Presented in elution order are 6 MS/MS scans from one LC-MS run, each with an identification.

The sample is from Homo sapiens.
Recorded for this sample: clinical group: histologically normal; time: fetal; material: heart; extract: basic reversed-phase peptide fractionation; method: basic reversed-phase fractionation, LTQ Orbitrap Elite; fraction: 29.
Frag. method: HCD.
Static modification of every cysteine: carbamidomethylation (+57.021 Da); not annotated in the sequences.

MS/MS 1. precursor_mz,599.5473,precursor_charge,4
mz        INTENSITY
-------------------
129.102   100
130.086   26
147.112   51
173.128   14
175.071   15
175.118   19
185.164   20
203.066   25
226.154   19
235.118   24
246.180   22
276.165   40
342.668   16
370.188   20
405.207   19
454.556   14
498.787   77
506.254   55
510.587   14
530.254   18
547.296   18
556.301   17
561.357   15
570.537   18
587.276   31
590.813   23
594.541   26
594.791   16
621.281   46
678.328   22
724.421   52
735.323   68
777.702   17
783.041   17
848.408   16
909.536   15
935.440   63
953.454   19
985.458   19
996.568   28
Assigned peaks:
175.12 → y1
276.17 → y2
405.21 → y3
506.25 → y4
621.28 → y5
735.32 → y6
848.41 → y7
935.44 → y8
678.33 → y12++
530.25 → b5
587.28 → b6
342.67 → b7++
454.56 → b13+++
547.30 → PKPHS internal
Peptide call: ASKQDGPMPKPHSVSLNDTETR
ID confidence: 99%
Competing matches: none in contention

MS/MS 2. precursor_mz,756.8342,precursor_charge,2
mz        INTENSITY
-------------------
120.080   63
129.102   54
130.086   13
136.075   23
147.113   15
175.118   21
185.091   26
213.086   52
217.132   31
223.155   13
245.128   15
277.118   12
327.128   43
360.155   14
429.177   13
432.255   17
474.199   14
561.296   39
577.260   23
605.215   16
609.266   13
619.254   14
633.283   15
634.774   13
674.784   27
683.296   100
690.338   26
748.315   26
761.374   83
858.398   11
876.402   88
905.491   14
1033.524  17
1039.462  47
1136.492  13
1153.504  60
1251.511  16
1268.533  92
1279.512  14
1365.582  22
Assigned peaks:
147.11 → y1
432.26 → y3
561.30 → y4
690.34 → y5
761.37 → y6
876.40 → y7
1039.46 → y8
1153.50 → y9
577.26 → y9++
1268.53 → y10
634.77 → y10++
1365.58 → y11
683.30 → y11++
245.13 → b2
360.16 → b3
474.20 → b4
619.25 → b10++
129.10 → y1-H2O
130.09 → y1-NH3
858.40 → y7-H2O
1136.49 → y9-NH3
1251.51 → y10-NH3
217.13 → a2
748.32 → p-NH3++
185.09 → PD-CO internal
213.09 → PD internal
327.13 → PDN internal
605.22 → PDNYD internal
120.08 → imm(F)
136.08 → imm(Y)
Peptide call: FPDNYDAEEREK
ID confidence: 99%
Competing matches: none in contention

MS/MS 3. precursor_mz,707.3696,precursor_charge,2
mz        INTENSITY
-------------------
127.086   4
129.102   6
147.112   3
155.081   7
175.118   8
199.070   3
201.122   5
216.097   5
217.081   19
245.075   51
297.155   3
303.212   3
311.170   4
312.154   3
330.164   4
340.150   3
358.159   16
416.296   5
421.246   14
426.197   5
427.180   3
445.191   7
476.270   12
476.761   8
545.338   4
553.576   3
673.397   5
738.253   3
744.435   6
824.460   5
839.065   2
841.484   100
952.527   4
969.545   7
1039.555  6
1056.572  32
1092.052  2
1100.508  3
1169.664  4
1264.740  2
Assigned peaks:
175.12 → y1
303.21 → y2
416.30 → y3
545.34 → y4
673.40 → y5
744.44 → y6
841.48 → y7
421.25 → y7++
969.55 → y8
1056.57 → y9
1169.66 → y10
245.08 → b2
358.16 → b3
445.19 → b4
824.46 → y7-NH3
476.27 → y8-H2O++
476.76 → y8-NH3++
1039.56 → y9-NH3
340.15 → b3-H2O
427.18 → b4-H2O
217.08 → a2
330.16 → a3
201.12 → IS internal
216.10 → SQ internal
297.16 → QPA internal
426.20 → PAQE internal
Peptide call: DEISQPAQELKR
ID confidence: 99%
Competing matches: none in contention

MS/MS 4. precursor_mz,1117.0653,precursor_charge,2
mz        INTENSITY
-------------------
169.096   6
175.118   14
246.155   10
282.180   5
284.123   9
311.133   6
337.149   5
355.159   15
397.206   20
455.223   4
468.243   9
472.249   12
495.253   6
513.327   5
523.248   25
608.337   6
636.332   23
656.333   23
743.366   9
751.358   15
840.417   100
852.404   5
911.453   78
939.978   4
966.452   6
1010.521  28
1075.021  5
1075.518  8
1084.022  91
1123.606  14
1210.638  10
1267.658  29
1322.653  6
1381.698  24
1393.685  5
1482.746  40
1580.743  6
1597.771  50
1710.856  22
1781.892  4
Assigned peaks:
175.12 → y1
246.16 → y2
472.25 → y4
656.33 → y6
743.37 → y7
840.42 → y8
911.45 → y9
1010.52 → y10
1123.61 → y11
1210.64 → y12
1267.66 → y13
1381.70 → y14
1482.75 → y15
1597.77 → y16
1710.86 → y17
1781.89 → y18
939.98 → y19++
355.16 → b3
523.25 → b5
636.33 → b6
751.36 → b7
852.40 → b8
966.45 → b9
1322.65 → b13
1393.69 → b14
455.22 → y4-NH3
1580.74 → y16-NH3
337.15 → b3-H2O
495.25 → a5
608.34 → a6
169.10 → PA internal
282.18 → PAL internal
284.12 → DPA internal
397.21 → DPAL internal
Peptide call: (pyro)-QKDPALDTNGSLVAPSPSPEAR
ID confidence: 99%
Competing matches: none in contention

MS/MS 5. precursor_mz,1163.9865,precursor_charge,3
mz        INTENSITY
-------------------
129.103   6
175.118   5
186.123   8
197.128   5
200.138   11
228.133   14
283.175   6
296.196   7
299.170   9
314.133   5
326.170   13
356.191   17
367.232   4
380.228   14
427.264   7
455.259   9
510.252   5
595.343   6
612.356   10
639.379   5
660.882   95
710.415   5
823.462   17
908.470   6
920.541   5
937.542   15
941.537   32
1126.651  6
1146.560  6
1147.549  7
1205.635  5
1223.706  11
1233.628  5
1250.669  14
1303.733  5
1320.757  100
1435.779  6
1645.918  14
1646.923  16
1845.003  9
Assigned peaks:
175.12 → y1
941.54 → y8
1126.65 → y10
1223.71 → y11
612.36 → y11++
1320.76 → y12
660.88 → y12++
1435.78 → y13
1645.92 → y15
823.46 → y15++
228.13 → b2
299.17 → b3
356.19 → b4
455.26 → b5
937.54 → b10
1250.67 → b13
1845.00 → b19
186.12 → y3-H2O++
1303.73 → y12-NH3
200.14 → a2
427.26 → a5
197.13 → PV internal
283.18 → GKP internal
296.20 → PVV internal
314.13 → PSE internal
326.17 → EPV internal
367.23 → PVVA internal
380.23 → PPGK internal
510.25 → PSEPV internal
595.34 → PVVALD internal
1646.92 → y15 isotope
Peptide call: NLAGVGKPSLPSEPVVALDPIDPPGKPEVINITR
ID confidence: 90%
Competing matches: none in contention

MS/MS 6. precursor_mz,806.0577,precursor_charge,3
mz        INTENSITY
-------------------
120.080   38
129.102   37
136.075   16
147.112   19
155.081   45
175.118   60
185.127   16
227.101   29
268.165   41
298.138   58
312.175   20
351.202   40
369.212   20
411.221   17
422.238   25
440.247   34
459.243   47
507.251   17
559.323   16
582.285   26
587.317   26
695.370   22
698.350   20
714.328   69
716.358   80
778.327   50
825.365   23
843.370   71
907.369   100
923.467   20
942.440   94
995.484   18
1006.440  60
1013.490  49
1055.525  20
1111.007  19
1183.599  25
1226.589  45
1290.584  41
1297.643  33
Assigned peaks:
175.12 → y1
312.18 → y2
459.24 → y3
778.33 → y6
907.37 → y7
1006.44 → y8
1290.58 → y11
155.08 → b2
268.17 → b3
369.21 → b4
440.25 → b5
587.32 → b6
716.36 → b7
1013.49 → b10
1183.60 → b12
1297.64 → b13
714.33 → y6-CH4SO
843.37 → y7-CH4SO
942.44 → y8-CH4SO
1055.53 → y9-CH4SO
1226.59 → y11-CH4SO
351.20 → b4-H2O
422.24 → b5-H2O
698.35 → b7-H2O
995.48 → b10-H2O
559.32 → a6
185.13 → AL internal
227.10 → EP internal
298.14 → PEA internal
411.22 → PEAL internal
582.29 → PEALGN internal
120.08 → imm(F)
Peptide call: PGLTAFEPEALGNLVEGM(ox)DFHR
ID confidence: 99%
Competing matches: none in contention